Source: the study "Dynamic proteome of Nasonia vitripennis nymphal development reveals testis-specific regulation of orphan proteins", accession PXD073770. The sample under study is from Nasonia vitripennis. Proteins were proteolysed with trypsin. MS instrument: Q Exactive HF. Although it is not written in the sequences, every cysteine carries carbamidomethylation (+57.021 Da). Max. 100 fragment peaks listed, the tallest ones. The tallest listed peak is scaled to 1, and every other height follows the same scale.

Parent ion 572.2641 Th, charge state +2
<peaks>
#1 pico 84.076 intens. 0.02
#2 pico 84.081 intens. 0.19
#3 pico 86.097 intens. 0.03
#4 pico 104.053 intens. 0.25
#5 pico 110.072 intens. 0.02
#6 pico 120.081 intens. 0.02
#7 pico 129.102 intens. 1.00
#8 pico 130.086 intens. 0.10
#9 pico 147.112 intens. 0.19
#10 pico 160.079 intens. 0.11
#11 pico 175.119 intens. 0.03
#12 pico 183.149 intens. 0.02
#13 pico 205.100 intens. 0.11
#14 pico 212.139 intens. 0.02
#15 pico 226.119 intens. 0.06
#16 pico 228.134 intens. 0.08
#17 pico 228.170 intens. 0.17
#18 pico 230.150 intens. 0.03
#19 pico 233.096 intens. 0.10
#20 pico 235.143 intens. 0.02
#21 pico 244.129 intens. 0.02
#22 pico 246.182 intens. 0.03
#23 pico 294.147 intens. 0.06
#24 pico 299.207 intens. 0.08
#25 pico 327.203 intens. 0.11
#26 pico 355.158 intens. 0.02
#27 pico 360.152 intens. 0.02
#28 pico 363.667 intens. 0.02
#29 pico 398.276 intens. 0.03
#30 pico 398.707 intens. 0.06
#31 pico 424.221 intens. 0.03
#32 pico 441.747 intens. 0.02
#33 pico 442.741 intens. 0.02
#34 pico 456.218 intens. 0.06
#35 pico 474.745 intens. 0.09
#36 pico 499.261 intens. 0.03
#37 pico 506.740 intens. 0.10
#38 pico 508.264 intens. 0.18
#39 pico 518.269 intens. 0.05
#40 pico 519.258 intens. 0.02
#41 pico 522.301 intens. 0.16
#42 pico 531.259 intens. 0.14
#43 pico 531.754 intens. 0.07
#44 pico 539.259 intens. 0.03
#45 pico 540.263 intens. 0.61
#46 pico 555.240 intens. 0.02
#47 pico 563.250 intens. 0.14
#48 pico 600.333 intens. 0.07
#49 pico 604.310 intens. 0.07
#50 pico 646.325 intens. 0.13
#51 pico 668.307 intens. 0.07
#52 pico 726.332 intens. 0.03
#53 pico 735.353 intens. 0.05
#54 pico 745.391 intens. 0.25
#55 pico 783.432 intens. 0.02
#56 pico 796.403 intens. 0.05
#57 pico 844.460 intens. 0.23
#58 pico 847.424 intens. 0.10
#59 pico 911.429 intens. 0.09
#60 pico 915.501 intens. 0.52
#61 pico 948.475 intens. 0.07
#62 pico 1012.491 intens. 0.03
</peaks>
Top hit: MTDKNM(+15.99)LM(+15.99)K
Assignment confidence: confident
Runners-up: none
Chemical formula: C45H82N12O16S3
Bond coverage: 6 of 8
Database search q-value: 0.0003
Protein: Uncharacterized protein (A0A7M7TCF4)
Residues: 36-44
Species: Nasonia vitripennis
Precursor neutral mass: 1142.514 Da
Residues whose order the peaks leave open: N5-L7
Peaks accounted for:
  129.102 y1-H2O
  540.263 parent-CH4SO++
  104.053 imm(M)
  147.112 y1
  84.081 imm(K-NH3)
  205.100 a2
  130.086 y1-NH3
  233.096 b2
  506.740 y8++
  474.745 y8-CH4SO++
  911.429 y7
  604.310 y5-CH4SO
  948.475 y8-CH4SO
  668.307 y5
  294.147 y2
  398.707 y6++
  456.218 y7++
  796.403 y6
  86.097 imm(L/I)
  424.221 y7-CH4SO++
  230.150 y2-CH4SO